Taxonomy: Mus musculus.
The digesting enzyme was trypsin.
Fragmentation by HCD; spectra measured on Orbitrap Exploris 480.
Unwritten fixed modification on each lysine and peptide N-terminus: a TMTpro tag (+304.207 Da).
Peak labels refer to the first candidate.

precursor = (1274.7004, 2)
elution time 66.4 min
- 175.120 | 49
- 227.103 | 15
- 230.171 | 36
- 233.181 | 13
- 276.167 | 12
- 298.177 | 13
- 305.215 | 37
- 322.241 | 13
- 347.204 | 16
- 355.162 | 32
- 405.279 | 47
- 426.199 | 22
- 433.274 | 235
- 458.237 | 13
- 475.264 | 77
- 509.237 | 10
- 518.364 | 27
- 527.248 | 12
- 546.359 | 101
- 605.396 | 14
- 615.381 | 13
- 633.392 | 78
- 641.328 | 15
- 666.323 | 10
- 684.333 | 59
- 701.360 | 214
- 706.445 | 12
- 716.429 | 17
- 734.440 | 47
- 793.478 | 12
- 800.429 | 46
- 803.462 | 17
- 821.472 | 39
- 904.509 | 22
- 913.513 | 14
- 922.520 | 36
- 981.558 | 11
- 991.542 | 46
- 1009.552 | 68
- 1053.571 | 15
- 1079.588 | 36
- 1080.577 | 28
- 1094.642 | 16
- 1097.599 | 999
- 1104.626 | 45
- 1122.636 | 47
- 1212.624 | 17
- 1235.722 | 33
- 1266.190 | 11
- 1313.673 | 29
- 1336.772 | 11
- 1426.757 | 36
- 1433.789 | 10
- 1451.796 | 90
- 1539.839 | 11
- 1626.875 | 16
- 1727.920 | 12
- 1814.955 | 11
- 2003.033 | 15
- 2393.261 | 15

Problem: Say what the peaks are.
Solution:
mz,ion
175.120,y1+
276.167,y2+
347.204,y3+
475.264,y4+
701.360,y6+
800.429,y7+
913.513,y8+
1097.599,y10+
1212.624,y11+
1313.673,y12+
1426.757,y13+
1539.839,y14+
1626.875,y15+
1727.920,y16+
1814.955,y17+
2003.033,y19+
433.274,b1+
546.359,b2+
633.392,b3+
734.440,b4+
821.472,b5+
922.520,b6+
1009.552,b7+
1122.636,b8+
1235.722,b9+
1336.772,b10+
1451.796,b11+
458.237,y4-NH3+
684.333,y6-NH3+
1079.588,y10-H2O+
1080.577,y10-NH3+
615.381,b3-H2O+
716.429,b4-H2O+
803.462,b5-H2O+
904.509,b6-H2O+
991.542,b7-H2O+
1104.626,b8-H2O+
1433.789,b11-H2O+
405.279,a1+
518.364,a2+
605.396,a3+
706.445,a4+
793.478,a5+
981.558,a7+
1094.642,a8+
1266.190,precursor-NH3++
227.103,int. PE
298.177,int. PSL
355.162,int. PEQ
426.199,int. PEQA
527.248,int. PEQAT
305.215,tag ion

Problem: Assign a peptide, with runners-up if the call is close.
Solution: QLSTSTSILTDPSLVPEQATR
ID confidence: almost certain
Lower-ranked matches: none

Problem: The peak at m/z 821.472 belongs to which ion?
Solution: The signal at m/z 821.472 is annotated b5+: the first 5 residues (QLSTS), charge 1+.

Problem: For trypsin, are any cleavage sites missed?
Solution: No site was missed.